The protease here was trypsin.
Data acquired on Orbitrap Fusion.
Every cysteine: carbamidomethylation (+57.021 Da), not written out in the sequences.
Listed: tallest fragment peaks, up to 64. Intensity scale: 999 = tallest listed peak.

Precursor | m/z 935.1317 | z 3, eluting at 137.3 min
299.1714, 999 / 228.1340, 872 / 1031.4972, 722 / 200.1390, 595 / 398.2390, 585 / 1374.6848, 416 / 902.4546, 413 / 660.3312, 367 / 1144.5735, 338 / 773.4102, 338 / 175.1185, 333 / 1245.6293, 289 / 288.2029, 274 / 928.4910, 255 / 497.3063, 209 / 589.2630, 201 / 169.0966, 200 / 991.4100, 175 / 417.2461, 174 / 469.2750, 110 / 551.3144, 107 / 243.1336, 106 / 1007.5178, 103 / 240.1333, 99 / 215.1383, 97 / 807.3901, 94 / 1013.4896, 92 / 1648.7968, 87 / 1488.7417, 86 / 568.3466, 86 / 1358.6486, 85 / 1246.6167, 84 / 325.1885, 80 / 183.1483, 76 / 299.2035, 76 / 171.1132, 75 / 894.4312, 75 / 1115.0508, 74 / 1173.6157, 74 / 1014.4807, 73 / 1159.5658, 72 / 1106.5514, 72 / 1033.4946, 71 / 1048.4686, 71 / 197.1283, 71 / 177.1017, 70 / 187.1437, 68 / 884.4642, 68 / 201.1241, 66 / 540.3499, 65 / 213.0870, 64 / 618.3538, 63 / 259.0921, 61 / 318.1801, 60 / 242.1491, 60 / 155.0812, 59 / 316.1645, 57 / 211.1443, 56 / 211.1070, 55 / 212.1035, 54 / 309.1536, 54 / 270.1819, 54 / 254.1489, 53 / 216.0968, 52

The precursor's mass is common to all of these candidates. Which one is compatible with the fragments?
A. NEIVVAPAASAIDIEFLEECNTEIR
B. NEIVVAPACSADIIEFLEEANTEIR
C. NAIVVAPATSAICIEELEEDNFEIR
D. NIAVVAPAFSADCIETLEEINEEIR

D, that is, NIAVVAPAFSADCIETLEEINEEIR. b and y ions matched in the spectrum: 3 for A, 3 for B, 7 for C and 15 for D.

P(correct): 0.99
Peak assignments: 299.1714: b3, 228.1340: b2, 1031.4972: y8, 200.1390: a2, 398.2390: b4, 1374.6848: y11, 902.4546: y7, 660.3312: y5, 1144.5735: y9, 773.4102: y6, 175.1185: y1, 1245.6293: y10, 288.2029: y2, 497.3063: b5, 589.2630: internal PAFSAD, 169.0966: internal AP, 417.2461: y3, 551.3144: b6-NH3, 243.1336: internal IE, 240.1333: internal APA, 215.1383: internal TL, 1013.4896: y8-H2O, 568.3466: b6, 171.1132: internal AV, 1014.4807: y8-NH3, 197.1283: internal TL-H2O, 187.1437: internal TL-CO, 540.3499: a6, 259.0921: internal EE, 316.1645: internal PAF, 211.1070: b2-NH3, 270.1819: internal AVV